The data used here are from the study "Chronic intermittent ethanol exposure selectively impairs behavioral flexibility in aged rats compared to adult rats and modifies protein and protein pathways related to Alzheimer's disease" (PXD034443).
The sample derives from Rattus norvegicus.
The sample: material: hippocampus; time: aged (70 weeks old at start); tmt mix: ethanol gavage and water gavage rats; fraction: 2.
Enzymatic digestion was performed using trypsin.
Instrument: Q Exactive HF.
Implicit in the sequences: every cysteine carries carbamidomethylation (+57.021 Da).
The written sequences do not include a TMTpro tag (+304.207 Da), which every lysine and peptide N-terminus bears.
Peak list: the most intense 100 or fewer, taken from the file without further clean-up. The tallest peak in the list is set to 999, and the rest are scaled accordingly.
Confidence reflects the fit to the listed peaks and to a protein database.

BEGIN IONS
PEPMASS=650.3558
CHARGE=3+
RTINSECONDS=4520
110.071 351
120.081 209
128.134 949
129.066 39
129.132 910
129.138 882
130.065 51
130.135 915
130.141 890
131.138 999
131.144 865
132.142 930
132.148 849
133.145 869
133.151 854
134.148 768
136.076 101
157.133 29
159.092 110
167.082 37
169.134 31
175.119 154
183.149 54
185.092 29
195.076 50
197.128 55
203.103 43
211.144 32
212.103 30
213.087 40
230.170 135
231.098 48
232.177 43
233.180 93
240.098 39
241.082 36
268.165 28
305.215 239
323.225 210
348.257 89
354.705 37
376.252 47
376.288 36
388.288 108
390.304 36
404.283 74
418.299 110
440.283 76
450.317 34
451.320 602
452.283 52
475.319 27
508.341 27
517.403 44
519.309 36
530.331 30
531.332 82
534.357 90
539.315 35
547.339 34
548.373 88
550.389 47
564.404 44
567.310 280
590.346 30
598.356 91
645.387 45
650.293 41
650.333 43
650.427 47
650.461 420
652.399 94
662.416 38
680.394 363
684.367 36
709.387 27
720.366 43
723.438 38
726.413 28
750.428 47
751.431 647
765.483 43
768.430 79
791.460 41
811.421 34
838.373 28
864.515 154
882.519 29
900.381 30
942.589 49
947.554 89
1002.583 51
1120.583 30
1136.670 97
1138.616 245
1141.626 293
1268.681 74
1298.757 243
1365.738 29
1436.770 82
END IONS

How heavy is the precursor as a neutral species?
The neutral mass is 1948.046 Da, from (m/z − 1.00728) × 3.

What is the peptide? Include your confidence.
FDLALTEEQM[Oxidation]K (0.99)

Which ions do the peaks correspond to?
tag reporter 131.138
tag reporter 128.134
tag reporter 132.142
tag reporter 130.135
tag reporter 129.132
tag reporter 130.141
tag reporter 129.138
tag reporter 133.145
tag reporter 131.144
tag reporter 133.151
tag reporter 132.148
tag reporter 134.148
b4 751.431
y1 451.320
b3 680.394
b2 567.310
tag ion 305.215
imm. F 120.081
b5 864.515
a3 652.399
y2 598.356
y2-64 534.357
b6-18 947.554
b1 452.283
y4-64 791.460
y3-64 662.416
a4 723.438
a2 539.315
y9-17 1365.738
y3 726.413
y3-17 709.387